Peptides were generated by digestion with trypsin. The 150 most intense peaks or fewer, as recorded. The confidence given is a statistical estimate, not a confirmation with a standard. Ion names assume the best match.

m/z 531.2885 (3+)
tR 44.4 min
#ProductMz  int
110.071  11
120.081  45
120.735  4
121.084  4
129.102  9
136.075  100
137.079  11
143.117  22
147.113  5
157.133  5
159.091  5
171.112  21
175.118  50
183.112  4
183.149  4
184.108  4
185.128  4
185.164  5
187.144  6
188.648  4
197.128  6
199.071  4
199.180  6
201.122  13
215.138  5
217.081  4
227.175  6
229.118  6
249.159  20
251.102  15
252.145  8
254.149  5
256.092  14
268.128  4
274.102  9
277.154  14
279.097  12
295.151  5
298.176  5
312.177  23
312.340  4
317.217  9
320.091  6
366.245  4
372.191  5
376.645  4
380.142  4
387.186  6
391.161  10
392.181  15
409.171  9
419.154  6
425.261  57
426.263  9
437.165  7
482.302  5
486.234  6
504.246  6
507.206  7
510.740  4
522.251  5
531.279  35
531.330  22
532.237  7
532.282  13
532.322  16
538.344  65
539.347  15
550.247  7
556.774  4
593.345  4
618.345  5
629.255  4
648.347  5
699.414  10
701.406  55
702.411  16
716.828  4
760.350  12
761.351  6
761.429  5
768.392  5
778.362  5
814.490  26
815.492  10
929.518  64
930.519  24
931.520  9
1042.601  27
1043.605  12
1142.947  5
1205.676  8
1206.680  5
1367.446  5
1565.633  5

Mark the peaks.
175.118,y1 +R
312.177,y2 +H
425.261,y3 +I
538.344,y4 +I
701.406,y5 +Y
814.490,y6 +L
929.518,y7 +D
1042.601,y8 +L
171.112,b2 +LG
387.186,b4 +TD
550.247,b5 +Y
778.362,b7 +LD
295.151,y2-NH3
254.149,b3-H2O
760.350,b7-H2O
143.117,a2
522.251,a5
199.071,int(TD-H2O)
199.180,int(II-CO)
201.122,int(LD-CO)
217.081,int(TD)
227.175,int(II)
229.118,int(LD)
249.159,int(YL-CO)
251.102,int(DY-CO)
256.092,int(GTD-H2O)
274.102,int(GTD)
277.154,int(YL)
279.097,int(DY)
380.142,int(TDY)
392.181,int(DYL)
437.165,int(GTDY)
507.206,int(DYLD)
110.071,immonium H
136.075,immonium Y
137.079,immonium Y isotope
426.263,y3 isotope
539.347,y4 isotope
702.411,y5 isotope
761.351,b7-H2O isotope
815.492,y6 isotope
930.519,y7 isotope
931.520,y7 2nd isotope
1043.605,y8 isotope

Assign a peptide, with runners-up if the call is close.
LGTDYLDLYIIHR (almost certain, 99%)

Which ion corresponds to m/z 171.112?
The identity of the m/z 171.112 peak is b2: the first 2 residues (LG), charge 1+.

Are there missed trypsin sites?
None present.

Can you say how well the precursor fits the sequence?
Error in ppm: +1.9 (calculated m/z 531.2875).

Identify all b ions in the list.
b2, b4, b5 and b7.